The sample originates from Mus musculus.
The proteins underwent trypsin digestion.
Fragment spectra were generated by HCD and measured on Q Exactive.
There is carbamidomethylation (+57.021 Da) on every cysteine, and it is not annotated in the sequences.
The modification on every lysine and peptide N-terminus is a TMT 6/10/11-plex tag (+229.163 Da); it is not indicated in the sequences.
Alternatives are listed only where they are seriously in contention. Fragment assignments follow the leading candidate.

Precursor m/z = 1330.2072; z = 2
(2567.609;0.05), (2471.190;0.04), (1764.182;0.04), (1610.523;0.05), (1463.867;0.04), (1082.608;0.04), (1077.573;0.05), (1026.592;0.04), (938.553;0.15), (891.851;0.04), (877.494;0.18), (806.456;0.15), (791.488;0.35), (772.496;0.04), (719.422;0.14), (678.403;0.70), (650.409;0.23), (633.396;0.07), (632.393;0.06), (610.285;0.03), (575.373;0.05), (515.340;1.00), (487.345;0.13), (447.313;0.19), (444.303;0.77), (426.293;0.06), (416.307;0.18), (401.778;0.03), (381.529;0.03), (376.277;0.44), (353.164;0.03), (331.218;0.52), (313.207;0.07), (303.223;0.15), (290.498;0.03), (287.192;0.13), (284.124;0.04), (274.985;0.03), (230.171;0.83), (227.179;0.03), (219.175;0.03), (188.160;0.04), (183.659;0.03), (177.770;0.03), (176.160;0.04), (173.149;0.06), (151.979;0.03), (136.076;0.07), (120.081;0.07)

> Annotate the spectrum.
y1 (376.277), y2 (447.313), y4 (575.373), y5 (632.393), y6 (719.422), y7 (806.456), y8 (877.494), y10 (1077.573), b1 (331.218), b2 (444.303), b3 (515.340), b4 (678.403), b5 (791.488), b6 (938.553), b8 (1082.608), b2-H2O (426.293), a1 (303.223), a2 (416.307), a3 (487.345), a4 (650.409), immonium F (120.081), immonium Y (136.076), tag ion (230.171)

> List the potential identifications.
{"TLAYLFSGAQTAEAEASSGGAAK": "99%"}

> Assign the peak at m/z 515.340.
Peak at m/z 515.340, assigned b3: the first 3 residues (TLA), charge 1+.

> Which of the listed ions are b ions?
b1, b2, b3, b4, b5, b6 and b8.

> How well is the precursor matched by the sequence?
From the calculated m/z, 1330.2026, an error of +3.5 ppm follows.

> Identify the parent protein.
Myosin-2 (Myh2, G3UW82), residues 619 to 641.